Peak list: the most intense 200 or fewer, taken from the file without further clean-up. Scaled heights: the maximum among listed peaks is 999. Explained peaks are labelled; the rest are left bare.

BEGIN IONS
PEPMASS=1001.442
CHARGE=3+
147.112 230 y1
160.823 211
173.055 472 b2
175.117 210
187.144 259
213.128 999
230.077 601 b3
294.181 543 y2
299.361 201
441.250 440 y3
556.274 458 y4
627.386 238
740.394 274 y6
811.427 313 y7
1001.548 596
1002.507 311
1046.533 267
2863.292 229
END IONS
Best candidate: DGGSTEFVDHDHFFDEDLQAAIDFFK
Assignment confidence: highly likely
Calculated monoisotopic mass: 3001.3042 Da | Matched intensity: 49% | Backbone bonds with an ion: 8 of 25 | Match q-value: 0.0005 | Source protein: Little elongation complex subunit 1 (ICE1, Q9Y2F5) | Position in protein: 313-338 | Neutral mass: 3001.304 Da | Order not fixed by the main ion series: D1-G2, S4-Q19, A21-I22

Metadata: Sample: Homo sapiens. Conditions of this sample: material: cells; extract: streptavidin pull-down of biotinylated proteins. Peptides were generated by digestion with trypsin. Instrument for these spectra: Q Exactive HF. Peaks come from MaxQuant's processed lists, in which most multiply charged fragments are given as 1+.